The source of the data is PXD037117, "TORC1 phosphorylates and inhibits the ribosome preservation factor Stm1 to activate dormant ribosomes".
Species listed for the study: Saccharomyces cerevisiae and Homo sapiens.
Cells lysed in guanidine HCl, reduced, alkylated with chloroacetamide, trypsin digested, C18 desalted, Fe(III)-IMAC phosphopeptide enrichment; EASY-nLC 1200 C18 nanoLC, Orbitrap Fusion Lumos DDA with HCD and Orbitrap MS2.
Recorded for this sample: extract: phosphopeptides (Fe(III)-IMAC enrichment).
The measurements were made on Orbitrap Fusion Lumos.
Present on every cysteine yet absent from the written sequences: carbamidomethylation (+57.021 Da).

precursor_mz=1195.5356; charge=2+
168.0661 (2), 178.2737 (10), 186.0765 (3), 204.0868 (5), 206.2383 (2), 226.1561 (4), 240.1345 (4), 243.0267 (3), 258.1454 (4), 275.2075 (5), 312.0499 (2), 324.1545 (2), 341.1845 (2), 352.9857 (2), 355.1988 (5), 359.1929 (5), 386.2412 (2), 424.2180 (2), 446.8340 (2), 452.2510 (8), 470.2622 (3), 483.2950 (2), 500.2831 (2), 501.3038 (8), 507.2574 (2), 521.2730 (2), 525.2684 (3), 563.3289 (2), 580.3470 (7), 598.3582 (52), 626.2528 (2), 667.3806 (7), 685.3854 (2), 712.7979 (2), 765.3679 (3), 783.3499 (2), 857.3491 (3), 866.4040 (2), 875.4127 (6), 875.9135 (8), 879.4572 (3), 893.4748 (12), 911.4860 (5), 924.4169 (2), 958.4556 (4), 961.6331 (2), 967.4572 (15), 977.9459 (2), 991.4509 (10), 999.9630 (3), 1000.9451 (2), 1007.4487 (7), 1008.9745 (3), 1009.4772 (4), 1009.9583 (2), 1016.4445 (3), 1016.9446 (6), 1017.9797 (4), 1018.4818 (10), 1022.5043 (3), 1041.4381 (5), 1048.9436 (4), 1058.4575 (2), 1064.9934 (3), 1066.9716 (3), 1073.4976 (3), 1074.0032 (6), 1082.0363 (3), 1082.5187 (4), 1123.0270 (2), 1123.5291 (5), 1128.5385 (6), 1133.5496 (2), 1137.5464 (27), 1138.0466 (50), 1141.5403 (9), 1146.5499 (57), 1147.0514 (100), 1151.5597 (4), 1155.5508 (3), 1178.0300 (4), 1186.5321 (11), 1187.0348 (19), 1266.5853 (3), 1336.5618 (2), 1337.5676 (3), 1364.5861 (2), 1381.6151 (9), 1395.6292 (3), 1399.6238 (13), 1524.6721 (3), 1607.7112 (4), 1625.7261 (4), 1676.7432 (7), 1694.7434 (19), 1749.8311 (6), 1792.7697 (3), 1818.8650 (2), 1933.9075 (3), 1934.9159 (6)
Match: EKTPSPKEEDEEPES(+79.97)PPEKK, firm
Modified residues: phosphorylation on S15; Theoretical neutral mass: 2389.0574 Da; Order not fixed by the main ion series: E1-K2, P4-S5, P6-D10, P13-E14, P17-E18
Annotated peaks: 275.2075 -> y2 | 501.3038 -> y4 | 598.3582 -> y5 | 765.3679 -> y6 | 991.4509 -> y8 | 924.4169 -> y15++ | 1016.4445 -> y17++ | 1066.9716 -> y18++ | 258.1454 -> b2 | 359.1929 -> b3 | 1141.5403 -> b10 | 1399.6238 -> b12 | 1625.7261 -> b14 | 386.2412 -> y3-H2O | 483.2950 -> y4-H2O | 580.3470 -> y5-H2O | 667.3806 -> y6-H3PO4 | 893.4748 -> y8-H3PO4 | 1022.5043 -> y9-H3PO4 | 1151.5597 -> y10-H3PO4 | 1266.5853 -> y11-H3PO4 | 1395.6292 -> y12-H3PO4 | 1524.6721 -> y13-H3PO4 | 1749.8311 -> y15-H3PO4 | 875.4127 -> y15-H3PO4++ | 1933.9075 -> y17-H3PO4 | 967.4572 -> y17-H3PO4++ | 1007.4487 -> y17-H2O++ | 1017.9797 -> y18-H3PO4++ | 1082.0363 -> y19-H3PO4++ | 240.1345 -> b2-H2O | 341.1845 -> b3-H2O | 525.2684 -> b5-H2O | 879.4572 -> b8-H2O | 1009.4772 -> b9-NH3 | 1123.5291 -> b10-H2O | 1381.6151 -> b12-H2O | 1607.7112 -> b14-H2O | 1694.7434 -> b15-H3PO4 | 1073.4976 -> b19-H3PO4++ | 1146.5499 -> precursor-H3PO4++ | 1186.5321 -> precursor-H2O++ | 1187.0348 -> precursor-NH3++ | 226.1561 -> internal-PK | 324.1545 -> internal-PPE | 355.1988 -> internal-PKE | 452.2510 -> internal-PPEK | 875.9135 -> y15-H3PO4++ M+1 | 1016.9446 -> y17++ M+1 | 1018.4818 -> y18-H3PO4++ M+1 | 1074.0032 -> b19-H3PO4++ M+1 | 1147.0514 -> precursor-H3PO4++ M+1 | 1934.9159 -> y17-H3PO4 M+1